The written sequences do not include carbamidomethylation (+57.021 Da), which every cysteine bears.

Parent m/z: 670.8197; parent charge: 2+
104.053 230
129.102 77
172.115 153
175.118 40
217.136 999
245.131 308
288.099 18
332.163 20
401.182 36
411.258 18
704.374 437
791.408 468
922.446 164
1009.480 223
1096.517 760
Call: MLSSMSPSLMTR
Match confidence: high, 99%
Not ruled out: n/a
Modified residues: none; Chemical formula: C54H97N15O18S3; Theoretical neutral mass: 1339.6298 Da; Mass error: -3.7 ppm; From protein: Glutathione hydrolase proenzyme (ggt, Q88E09); Residues: 432-443; Organism: Pseudomonas putida; Observed mass: 1339.625 Da
Annotated peaks:
- y1, 175.118
- y6, 704.374
- y7, 791.408
- y8, 922.446
- y9, 1009.480
- y10, 1096.517
- b2, 245.131
- b3, 332.163
- b4-H2O, 401.182
- a2, 217.136
- immonium M, 104.053

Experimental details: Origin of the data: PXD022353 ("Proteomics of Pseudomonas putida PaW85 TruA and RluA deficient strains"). Species of origin: Pseudomonas putida KT2440. Recorded for this sample: strain: PaW85 (KT2440 isogenic); material: whole cells; genotype: rluA deletion; medium: M9 glucose + casamino acids; time: mid-log phase. The sample was digested using trypsin. Source instrument: LTQ Orbitrap XL.